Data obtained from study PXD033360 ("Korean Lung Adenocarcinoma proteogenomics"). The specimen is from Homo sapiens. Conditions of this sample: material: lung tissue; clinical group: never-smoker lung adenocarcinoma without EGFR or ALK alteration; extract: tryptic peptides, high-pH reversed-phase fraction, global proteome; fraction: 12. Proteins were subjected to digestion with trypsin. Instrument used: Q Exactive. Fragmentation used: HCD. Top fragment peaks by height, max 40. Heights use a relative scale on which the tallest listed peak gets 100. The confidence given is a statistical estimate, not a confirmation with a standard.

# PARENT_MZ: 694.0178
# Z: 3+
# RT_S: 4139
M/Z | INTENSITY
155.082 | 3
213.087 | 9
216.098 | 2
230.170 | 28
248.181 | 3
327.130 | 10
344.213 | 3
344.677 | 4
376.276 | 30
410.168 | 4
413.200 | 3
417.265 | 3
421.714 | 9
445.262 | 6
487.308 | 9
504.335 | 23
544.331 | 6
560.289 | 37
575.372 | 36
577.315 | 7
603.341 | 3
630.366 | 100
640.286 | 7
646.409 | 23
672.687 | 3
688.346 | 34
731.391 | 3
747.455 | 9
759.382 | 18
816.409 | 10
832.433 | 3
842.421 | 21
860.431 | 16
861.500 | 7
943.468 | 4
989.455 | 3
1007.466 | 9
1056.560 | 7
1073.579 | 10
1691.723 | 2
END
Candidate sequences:
* [TMT6plex]-NTDQATM[Oxidation]PDNTAAQK[TMT6plex] - 99%
Monoisotopic mass: 2079.0308 Da; Backbone bonds with an ion: 13 of 14; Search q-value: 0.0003; Source protein: Myosin-14 (MYH14, Q7Z406); Position in protein: 385-399; Organism: Homo sapiens; Precursor neutral mass: 2079.032 Da
Explained peaks:
b3: 560.29
y3: 575.37
b4: 688.35
y1: 376.28
cleaved tag: 230.17
y4: 646.41
y2: 504.34
b6-H2O: 842.42
b5: 759.38
b6: 860.43
y8: 1073.58
int(PDN): 327.13
int(PD): 213.09
y5: 747.46
y2-NH3: 487.31
b7: 1007.47
y8-NH3: 1056.56
y6: 861.50
b2: 445.26
b7-CH4SO: 943.47
a6: 832.43
b1: 344.21
b7-H2O: 989.46
a5: 731.39
parent-CH4SO+++: 672.69
a2: 417.27
int(NT): 216.10